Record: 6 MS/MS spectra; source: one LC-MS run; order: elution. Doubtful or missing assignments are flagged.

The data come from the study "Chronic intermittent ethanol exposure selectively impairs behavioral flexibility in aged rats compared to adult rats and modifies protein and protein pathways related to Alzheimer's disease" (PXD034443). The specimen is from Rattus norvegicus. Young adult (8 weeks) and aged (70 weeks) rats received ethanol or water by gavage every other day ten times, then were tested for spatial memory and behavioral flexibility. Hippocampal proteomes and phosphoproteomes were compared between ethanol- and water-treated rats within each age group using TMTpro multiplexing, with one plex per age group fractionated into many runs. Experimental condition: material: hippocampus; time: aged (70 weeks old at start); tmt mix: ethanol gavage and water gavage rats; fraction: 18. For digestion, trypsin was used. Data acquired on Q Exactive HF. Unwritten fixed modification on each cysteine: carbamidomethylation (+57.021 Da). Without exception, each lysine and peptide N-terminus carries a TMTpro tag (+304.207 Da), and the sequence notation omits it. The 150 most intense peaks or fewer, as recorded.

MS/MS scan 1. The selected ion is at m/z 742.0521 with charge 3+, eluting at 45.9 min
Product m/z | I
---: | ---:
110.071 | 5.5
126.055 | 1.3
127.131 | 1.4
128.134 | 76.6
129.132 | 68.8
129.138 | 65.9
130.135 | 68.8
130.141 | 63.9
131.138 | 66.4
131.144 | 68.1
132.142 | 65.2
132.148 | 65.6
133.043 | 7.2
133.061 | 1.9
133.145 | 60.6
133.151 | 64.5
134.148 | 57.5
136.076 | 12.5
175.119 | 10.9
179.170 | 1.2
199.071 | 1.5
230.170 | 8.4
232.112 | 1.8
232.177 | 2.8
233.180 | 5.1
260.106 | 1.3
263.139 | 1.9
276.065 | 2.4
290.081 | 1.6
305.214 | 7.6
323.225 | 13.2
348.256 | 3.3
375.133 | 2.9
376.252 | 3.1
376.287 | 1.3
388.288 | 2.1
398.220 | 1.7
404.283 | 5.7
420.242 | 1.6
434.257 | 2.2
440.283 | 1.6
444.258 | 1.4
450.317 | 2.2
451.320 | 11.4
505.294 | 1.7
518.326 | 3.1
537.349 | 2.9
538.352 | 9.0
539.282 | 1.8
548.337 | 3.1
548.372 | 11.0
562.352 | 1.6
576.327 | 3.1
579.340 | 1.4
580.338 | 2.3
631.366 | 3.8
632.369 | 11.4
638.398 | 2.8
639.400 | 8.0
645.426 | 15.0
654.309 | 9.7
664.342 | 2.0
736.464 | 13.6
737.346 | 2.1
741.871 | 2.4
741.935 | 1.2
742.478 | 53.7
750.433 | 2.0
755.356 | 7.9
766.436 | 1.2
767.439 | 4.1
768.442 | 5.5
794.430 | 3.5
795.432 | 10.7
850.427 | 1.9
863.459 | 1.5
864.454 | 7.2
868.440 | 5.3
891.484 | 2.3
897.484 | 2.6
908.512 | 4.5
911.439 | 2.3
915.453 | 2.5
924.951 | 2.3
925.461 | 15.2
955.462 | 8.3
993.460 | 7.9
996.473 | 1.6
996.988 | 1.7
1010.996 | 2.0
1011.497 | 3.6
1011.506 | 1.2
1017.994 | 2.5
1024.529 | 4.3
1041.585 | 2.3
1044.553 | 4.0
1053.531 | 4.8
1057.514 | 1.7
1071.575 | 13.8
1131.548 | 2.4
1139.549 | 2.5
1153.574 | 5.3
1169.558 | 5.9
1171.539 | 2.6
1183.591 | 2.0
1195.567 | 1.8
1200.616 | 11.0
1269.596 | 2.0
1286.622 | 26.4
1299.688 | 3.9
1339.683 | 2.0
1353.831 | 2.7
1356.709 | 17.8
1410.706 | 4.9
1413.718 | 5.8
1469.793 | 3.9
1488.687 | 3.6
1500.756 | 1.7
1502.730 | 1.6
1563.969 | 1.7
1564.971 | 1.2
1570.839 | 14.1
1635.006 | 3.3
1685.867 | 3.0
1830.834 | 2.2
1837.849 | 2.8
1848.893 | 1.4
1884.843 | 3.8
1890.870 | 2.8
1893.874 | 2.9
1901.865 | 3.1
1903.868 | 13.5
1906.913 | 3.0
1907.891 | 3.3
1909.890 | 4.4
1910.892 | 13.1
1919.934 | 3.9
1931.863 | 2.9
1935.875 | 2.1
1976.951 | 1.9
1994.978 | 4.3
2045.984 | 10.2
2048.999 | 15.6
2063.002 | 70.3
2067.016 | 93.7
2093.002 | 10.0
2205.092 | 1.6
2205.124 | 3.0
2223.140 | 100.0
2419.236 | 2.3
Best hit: AM(diox)DTLGVEYGDKER
Match confidence: strong
Labelled peaks:
ion	m/z
reporter	127.131
reporter	128.134
reporter	129.132
reporter	129.138
reporter	130.135
reporter	130.141
reporter	131.138
reporter	131.144
reporter	132.142
reporter	132.148
reporter	133.145
reporter	133.151
reporter	134.148
Y immonium	136.076
y1	175.119
intact tag	305.214
a1	348.256
b1	376.252
b2	539.282
b3	654.309
y3	736.464
b4-H2O	737.346
b4	755.356
b5-H2O	850.427
b5	868.440
y5-NH3	891.484
y5	908.512
y13 2+	924.951
b6	925.461
b7	1024.529
y6	1071.575
b8	1153.574
y7-NH3	1183.591
y7	1200.616
y8	1299.688
y9-NH3	1339.683
y9	1356.709
y10	1469.793
b11	1488.687
y11	1570.839
y12	1685.867
y13	1848.893

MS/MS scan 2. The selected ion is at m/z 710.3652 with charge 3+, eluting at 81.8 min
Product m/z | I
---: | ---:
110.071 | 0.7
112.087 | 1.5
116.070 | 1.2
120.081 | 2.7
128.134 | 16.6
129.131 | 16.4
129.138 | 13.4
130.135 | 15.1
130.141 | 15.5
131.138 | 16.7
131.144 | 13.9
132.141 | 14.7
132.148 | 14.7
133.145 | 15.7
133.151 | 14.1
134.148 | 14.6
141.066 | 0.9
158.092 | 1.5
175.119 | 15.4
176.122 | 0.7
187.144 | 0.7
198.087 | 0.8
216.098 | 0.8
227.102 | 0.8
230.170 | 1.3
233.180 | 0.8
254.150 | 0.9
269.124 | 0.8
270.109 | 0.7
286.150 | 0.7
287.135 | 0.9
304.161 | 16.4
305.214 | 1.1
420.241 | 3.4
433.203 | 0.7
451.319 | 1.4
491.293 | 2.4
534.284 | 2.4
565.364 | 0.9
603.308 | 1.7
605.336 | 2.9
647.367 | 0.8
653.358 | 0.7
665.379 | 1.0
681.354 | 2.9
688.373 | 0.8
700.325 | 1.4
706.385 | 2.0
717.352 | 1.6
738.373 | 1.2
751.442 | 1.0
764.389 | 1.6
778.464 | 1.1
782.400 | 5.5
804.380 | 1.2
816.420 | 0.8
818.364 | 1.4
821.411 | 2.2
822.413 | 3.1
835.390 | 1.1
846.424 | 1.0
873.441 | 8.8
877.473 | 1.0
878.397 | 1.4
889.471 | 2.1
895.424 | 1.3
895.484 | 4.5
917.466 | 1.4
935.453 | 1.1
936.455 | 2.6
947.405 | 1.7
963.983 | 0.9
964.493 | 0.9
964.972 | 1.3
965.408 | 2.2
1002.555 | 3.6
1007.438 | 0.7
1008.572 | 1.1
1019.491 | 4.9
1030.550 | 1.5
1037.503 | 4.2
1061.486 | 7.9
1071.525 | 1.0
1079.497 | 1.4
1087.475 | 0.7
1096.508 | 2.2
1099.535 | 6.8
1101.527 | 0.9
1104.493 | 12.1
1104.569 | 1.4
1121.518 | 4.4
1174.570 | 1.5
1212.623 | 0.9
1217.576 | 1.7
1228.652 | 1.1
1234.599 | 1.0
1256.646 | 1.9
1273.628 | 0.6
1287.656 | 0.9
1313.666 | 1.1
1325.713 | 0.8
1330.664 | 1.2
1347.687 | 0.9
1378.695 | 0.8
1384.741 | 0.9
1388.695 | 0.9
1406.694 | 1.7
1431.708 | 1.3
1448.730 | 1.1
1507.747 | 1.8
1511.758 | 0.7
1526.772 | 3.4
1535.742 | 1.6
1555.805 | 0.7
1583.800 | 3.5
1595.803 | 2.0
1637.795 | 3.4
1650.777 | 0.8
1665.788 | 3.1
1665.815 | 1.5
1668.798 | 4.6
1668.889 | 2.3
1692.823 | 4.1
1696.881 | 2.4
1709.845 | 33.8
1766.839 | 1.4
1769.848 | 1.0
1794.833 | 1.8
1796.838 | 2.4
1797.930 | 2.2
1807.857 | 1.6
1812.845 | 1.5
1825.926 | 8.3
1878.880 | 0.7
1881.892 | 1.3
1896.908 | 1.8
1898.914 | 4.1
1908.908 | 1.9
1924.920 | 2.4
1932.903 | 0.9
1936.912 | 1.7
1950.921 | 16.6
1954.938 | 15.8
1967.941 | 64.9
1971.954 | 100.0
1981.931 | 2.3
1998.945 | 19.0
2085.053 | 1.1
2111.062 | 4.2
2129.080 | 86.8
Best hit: DNFTLIPEGVNGIEER plus a sodium ion in place of a proton (+21.982 Da), site not determined
Match confidence: strong
Labelled peaks:
ion	m/z
R-NH3 immonium	112.087
F immonium	120.081
reporter	128.134
reporter	129.131
reporter	129.138
reporter	130.135
reporter	130.141
reporter	131.138
reporter	131.144
reporter	132.141
reporter	132.148
reporter	133.145
reporter	133.151
reporter	134.148
y1-NH3	158.092
y1	175.119
y1 M+1	176.122
y2-H2O	286.150
y2-NH3	287.135
y2	304.161
intact tag	305.214
b1	420.241
y3	433.203
b2	534.284
y5	603.308
a3	653.358
b3	681.354
y6-NH3	700.325
y6	717.352
b4-H2O	764.389
b4	782.400
y7	816.420
y15-H2O 2+	846.424
y8	873.441
b5-H2O	877.473
b5	895.484
y9-NH3	1007.438
b6	1008.572
y10-NH3	1104.493
y10	1121.518
y11-NH3	1217.576
a8	1228.652
y11	1234.599
b8	1256.646
b9	1313.666
y12-NH3	1330.664
y12	1347.687
y13-NH3	1431.708
y13	1448.730
b11	1526.772
a12	1555.805
b12	1583.800
y14	1595.803
a13	1668.889
y15-NH3	1692.823
b13	1696.881
y15	1709.845
a14	1797.930
b14	1825.926
precursor	2129.080

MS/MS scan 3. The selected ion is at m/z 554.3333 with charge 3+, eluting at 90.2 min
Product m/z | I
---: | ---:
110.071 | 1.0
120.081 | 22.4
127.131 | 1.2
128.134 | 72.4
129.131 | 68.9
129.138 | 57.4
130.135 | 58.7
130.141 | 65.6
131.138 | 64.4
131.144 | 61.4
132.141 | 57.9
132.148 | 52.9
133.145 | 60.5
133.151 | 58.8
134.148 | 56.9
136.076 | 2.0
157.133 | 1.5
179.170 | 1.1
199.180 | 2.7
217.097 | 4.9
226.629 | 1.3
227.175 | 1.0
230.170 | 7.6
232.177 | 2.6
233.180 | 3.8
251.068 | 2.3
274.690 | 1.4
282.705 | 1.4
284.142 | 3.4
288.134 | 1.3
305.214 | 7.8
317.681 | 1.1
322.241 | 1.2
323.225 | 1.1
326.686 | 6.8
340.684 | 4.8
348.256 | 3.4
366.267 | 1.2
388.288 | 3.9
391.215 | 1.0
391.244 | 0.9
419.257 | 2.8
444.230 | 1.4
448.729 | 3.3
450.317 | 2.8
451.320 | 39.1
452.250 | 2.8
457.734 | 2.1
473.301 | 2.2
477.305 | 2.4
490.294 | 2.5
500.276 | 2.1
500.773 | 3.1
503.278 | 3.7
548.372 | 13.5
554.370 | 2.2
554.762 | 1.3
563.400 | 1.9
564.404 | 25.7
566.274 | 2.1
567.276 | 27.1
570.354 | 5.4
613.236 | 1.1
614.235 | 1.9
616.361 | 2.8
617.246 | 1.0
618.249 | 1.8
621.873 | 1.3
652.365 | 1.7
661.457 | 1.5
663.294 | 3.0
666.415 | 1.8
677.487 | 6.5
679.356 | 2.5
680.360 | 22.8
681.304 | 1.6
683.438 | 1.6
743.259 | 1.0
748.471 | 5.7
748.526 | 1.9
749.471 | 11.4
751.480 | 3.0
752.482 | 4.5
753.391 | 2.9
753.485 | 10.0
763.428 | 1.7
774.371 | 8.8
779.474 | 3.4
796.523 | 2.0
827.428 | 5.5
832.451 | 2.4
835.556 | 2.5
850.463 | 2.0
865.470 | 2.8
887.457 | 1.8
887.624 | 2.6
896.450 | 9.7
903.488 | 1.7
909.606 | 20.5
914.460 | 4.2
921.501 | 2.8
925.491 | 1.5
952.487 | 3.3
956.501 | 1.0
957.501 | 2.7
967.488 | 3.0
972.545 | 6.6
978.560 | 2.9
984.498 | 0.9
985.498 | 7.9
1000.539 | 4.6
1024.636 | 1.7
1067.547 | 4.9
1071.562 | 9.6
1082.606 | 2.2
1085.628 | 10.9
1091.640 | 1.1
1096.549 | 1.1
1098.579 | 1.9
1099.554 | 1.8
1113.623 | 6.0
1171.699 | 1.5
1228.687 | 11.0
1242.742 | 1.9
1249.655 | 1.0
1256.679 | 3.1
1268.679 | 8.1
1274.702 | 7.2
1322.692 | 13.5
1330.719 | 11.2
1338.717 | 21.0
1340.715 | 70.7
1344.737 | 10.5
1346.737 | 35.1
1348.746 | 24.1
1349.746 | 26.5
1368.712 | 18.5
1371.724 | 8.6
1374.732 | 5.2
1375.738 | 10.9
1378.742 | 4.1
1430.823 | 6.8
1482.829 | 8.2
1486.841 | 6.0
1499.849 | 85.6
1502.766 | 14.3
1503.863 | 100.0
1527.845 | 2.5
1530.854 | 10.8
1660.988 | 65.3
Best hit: NAFDLLLPK with a sodium ion in place of a proton (+21.982 Da); the site is not settled
Match confidence: weak
Labelled peaks:
ion	m/z
F immonium	120.081
reporter	127.131
reporter	128.134
reporter	129.131
reporter	129.138
reporter	130.135
reporter	130.141
reporter	131.138
reporter	131.144
reporter	132.141
reporter	132.148
reporter	133.145
reporter	133.151
reporter	134.148
y2 2+	274.690
intact tag	305.214
b1	419.257
y1	451.320
b2	490.294
y2	548.372
y8 2+	621.873
y3	661.457
b4	774.371
b5	887.457
y5	887.624
a6	972.545
b6	1000.539
y6	1024.636
a7	1085.628
b7	1113.623
y7	1171.699
y8	1242.742
precursor	1660.988

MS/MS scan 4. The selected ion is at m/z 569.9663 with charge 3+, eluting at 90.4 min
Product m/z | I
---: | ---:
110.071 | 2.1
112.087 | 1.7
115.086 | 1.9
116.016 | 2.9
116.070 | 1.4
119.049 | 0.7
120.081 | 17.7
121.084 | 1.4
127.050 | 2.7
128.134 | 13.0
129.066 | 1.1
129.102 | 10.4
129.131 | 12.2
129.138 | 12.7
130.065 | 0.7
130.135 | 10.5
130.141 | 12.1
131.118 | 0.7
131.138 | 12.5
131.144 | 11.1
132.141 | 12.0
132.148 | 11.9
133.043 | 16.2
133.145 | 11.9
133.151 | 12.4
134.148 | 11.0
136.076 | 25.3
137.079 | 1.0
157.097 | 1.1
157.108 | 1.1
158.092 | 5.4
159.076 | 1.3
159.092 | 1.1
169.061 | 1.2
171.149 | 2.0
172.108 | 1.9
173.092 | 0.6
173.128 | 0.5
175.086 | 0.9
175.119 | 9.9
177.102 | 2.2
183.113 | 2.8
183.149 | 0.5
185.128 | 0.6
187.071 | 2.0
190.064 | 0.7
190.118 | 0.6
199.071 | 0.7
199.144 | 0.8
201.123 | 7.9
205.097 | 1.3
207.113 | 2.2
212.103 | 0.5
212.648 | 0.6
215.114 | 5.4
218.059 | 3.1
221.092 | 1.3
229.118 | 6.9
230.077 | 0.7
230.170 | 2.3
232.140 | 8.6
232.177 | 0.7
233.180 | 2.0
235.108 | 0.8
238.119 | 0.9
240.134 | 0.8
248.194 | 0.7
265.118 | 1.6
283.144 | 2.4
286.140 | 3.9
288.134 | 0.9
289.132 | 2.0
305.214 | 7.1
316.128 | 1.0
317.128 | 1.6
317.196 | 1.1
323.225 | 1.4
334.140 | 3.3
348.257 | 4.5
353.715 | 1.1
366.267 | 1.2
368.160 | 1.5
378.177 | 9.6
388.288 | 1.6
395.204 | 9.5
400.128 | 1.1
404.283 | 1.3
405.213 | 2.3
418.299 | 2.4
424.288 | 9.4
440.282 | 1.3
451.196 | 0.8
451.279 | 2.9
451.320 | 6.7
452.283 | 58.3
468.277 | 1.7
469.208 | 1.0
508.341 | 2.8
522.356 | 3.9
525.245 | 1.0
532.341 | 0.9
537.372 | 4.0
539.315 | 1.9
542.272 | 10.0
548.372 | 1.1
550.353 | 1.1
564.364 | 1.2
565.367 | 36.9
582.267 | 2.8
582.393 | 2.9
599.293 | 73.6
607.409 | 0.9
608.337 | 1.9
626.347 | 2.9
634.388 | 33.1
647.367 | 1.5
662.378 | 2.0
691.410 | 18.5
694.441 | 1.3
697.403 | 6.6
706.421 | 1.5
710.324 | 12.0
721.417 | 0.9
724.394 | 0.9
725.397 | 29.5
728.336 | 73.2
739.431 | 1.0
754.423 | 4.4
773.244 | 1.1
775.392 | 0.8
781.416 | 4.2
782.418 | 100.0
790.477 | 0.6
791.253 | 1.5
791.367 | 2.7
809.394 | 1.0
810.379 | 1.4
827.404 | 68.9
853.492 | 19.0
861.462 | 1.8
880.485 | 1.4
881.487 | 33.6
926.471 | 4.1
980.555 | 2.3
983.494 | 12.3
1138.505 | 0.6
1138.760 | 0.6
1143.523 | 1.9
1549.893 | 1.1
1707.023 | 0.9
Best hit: FLCGVVEGFYGR
Match confidence: very strong
Labelled peaks:
ion	m/z
R-NH3 immonium	112.087
F immonium	120.081
F immonium M+1	121.084
reporter	128.134
internal-GV-CO	129.102
reporter	129.131
reporter	129.138
reporter	130.135
reporter	130.141
reporter	131.138
reporter	131.144
reporter	132.141
reporter	132.148
C(cam) immonium	133.043
reporter	133.145
reporter	133.151
reporter	134.148
Y immonium	136.076
Y immonium M+1	137.079
internal-GV	157.097
y1-H2O	157.108
y1-NH3	158.092
internal-EG-CO	159.076
internal-EG-H2O	169.061
internal-VV-CO	171.149
y1	175.119
internal-GF-CO	177.102
internal-EG	187.071
internal-CG-CO	190.064
internal-VV	199.144
internal-VE-CO	201.123
internal-GF	205.097
y2-NH3	215.114
internal-CG	218.059
internal-YG	221.092
internal-VE	229.118
y2	232.140
internal-VEG	286.140
intact tag	305.214
internal-EGF-H2O	316.128
internal-CGV	317.128
internal-EGF	334.140
internal-GFY	368.160
y3-NH3	378.177
y3	395.204
a1	424.288
b1	452.283
y4-NH3	525.245
a2	537.372
y4	542.272
b2	565.367
y5-NH3	582.267
y5	599.293
a3	697.403
y6-H2O	710.324
b3	725.397
y6	728.336
a4	754.423
b4	782.418
y7-H2O	809.394
y7-NH3	810.379
y7	827.404
a5	853.492
b5	881.487
y8	926.471
b6	980.555
y9	983.494
y10	1143.523

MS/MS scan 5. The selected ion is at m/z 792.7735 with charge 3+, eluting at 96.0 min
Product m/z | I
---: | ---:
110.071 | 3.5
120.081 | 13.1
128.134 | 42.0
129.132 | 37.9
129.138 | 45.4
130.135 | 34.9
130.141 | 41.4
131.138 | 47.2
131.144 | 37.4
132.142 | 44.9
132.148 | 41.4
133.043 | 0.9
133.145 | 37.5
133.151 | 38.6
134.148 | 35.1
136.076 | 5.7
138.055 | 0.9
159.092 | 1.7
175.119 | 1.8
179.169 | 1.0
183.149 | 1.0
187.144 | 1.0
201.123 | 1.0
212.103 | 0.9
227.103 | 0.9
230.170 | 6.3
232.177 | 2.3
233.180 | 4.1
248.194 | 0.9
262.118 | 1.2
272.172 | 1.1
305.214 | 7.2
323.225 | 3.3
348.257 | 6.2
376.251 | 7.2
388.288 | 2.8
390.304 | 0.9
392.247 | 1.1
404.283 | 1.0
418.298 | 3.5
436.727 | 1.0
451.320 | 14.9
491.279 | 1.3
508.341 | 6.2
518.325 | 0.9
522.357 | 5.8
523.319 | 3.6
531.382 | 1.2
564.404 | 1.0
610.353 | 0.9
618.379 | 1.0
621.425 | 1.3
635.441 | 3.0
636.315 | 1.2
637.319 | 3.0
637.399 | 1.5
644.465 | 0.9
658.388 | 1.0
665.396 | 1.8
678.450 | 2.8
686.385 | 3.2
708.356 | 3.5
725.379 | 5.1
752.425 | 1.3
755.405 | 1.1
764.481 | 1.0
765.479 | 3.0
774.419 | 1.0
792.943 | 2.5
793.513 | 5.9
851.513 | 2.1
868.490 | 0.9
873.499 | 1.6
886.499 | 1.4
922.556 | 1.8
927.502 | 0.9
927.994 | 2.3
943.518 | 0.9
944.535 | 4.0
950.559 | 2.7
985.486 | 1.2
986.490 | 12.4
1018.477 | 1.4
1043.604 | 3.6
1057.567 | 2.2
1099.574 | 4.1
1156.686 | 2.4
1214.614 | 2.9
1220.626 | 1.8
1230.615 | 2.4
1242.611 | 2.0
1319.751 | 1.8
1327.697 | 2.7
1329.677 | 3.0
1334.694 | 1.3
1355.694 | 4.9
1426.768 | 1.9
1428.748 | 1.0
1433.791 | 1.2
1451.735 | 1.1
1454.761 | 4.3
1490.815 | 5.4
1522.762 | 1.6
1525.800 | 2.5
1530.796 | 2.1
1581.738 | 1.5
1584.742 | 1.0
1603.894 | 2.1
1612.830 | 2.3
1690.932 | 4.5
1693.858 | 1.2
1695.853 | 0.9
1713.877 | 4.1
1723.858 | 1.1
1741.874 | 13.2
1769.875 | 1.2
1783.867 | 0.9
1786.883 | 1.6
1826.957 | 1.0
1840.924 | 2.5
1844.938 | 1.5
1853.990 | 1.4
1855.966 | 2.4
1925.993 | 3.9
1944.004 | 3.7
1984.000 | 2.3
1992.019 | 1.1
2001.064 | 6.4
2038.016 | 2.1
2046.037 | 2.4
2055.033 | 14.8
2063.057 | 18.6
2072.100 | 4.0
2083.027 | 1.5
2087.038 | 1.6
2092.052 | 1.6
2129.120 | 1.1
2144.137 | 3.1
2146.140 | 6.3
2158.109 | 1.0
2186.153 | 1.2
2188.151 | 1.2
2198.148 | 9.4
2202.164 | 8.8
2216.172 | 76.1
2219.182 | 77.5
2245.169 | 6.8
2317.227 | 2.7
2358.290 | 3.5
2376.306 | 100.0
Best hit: no confident match

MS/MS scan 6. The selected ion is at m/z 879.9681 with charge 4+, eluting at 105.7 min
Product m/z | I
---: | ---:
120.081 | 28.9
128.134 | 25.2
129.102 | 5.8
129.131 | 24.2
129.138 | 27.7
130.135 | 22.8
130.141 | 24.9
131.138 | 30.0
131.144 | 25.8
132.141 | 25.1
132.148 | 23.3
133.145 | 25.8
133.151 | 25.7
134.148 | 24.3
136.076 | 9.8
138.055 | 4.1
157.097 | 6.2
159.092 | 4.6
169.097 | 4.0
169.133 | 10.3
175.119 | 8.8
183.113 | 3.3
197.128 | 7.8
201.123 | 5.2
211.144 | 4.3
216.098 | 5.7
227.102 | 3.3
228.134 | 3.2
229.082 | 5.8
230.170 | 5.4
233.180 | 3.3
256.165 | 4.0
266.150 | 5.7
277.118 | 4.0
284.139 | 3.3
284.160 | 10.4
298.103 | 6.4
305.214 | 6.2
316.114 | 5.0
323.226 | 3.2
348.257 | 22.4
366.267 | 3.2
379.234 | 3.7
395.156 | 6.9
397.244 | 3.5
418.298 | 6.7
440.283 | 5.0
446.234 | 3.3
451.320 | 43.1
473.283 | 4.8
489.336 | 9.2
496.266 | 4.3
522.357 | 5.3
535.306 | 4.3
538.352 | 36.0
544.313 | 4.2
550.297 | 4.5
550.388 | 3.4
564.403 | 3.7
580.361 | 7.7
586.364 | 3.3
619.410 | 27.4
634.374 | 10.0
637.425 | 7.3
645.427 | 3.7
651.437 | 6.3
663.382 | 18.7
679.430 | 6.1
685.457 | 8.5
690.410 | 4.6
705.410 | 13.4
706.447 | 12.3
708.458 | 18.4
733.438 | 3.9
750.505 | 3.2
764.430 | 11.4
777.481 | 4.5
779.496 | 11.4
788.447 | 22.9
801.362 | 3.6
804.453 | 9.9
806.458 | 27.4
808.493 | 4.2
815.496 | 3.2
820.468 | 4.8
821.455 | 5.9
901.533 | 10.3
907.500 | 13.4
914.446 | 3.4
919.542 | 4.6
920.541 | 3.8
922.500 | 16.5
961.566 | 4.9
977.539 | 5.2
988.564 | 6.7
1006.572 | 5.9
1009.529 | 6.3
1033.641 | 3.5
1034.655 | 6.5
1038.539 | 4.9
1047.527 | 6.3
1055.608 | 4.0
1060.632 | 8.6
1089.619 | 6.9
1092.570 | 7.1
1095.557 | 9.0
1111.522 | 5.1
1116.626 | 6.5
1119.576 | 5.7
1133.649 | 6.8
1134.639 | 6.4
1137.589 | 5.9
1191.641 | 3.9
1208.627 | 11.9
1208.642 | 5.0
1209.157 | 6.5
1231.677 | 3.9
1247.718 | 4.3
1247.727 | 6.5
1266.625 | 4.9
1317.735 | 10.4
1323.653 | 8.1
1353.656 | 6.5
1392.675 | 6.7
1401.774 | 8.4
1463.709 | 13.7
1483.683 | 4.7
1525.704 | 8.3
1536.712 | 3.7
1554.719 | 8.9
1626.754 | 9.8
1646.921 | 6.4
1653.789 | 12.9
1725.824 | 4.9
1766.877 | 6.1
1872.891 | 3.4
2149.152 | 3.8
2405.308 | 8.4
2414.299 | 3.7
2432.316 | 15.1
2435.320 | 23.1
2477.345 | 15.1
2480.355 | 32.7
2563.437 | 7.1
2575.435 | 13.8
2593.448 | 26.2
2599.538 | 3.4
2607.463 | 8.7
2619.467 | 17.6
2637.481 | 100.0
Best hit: ETVATLSQIPVSIFVTGDSGNGMSSFINALR at M+1
Match confidence: very strong
Labelled peaks:
ion	m/z
F immonium	120.081
reporter	128.134
reporter	129.131
reporter	129.138
reporter	130.135
reporter	130.141
reporter	131.138
reporter	131.144
reporter	132.141
reporter	132.148
reporter	133.145
reporter	133.151
reporter	134.148
y1	175.119
internal-PVS-H2O	266.150
internal-PVS	284.160
intact tag	305.214
internal-IPVS	397.244
y4	473.283
b2	535.306
internal-PVSIF	544.313
y5	586.364
b3	634.374
b4	705.410
y6	733.438
b5-H2O	788.447
b5	806.458
y7	820.468
b6-H2O	901.533
y8	907.500
b6	919.542
b6 M+1	920.541
b7-H2O	988.564
b7	1006.572
y9	1038.539
y10	1095.557
b8-H2O	1116.626
b9	1247.718
y12	1266.625
y13	1353.656
y15	1525.704
y16	1626.754
y17	1725.824
y18	1872.891